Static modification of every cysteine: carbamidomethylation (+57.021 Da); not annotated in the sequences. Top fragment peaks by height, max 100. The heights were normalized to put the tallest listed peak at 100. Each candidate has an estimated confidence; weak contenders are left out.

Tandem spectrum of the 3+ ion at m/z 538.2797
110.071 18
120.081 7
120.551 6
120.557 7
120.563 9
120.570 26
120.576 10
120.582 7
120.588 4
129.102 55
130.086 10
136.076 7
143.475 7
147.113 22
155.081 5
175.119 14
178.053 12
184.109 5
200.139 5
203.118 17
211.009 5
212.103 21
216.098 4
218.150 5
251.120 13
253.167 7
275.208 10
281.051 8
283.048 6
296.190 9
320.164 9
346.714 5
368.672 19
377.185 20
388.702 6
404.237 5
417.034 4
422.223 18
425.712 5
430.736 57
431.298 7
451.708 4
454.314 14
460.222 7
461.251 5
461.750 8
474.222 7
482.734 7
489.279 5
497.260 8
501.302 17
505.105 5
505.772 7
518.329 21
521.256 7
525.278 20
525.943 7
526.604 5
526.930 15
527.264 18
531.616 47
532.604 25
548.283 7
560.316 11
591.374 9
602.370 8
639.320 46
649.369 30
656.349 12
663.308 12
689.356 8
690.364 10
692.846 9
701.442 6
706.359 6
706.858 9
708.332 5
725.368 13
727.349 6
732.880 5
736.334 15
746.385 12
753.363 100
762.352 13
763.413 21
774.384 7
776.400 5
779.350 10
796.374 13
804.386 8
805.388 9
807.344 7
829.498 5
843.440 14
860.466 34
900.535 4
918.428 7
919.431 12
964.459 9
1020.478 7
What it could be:
#1 [+26.0157]-IRNDNNPNMSGVKK [0.55]
#2 none of these [0.45]
Annotation: 129.102 = y1-H2O; 130.086 = y1-NH3; 147.113 = y1; 184.109 = internal NP-CO; 212.103 = internal NP; 275.208 = y2; 320.164 = b5 2+; 368.672 = b6-NH3 2+; 377.185 = b6 2+; 422.223 = y8-NH3 2+; 425.712 = b7 2+; 430.736 = y8 2+; 431.298 = y4; 474.222 = b8-NH3 2+; 482.734 = b8 2+; 501.302 = y5-NH3; 518.329 = y5; 525.278 = b4; 532.604 = p-NH3 3+; 639.320 = b5; 649.369 = y6; 725.368 = a6; 736.334 = b6-NH3; 746.385 = y7-NH3; 753.363 = b6; 763.413 = y7; 843.440 = y8-NH3; 860.466 = y8; 964.459 = b8

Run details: The sample is from Caenorhabditis elegans. Digestion protease: trypsin. Measurements were performed with Orbitrap Ascend as the instrument.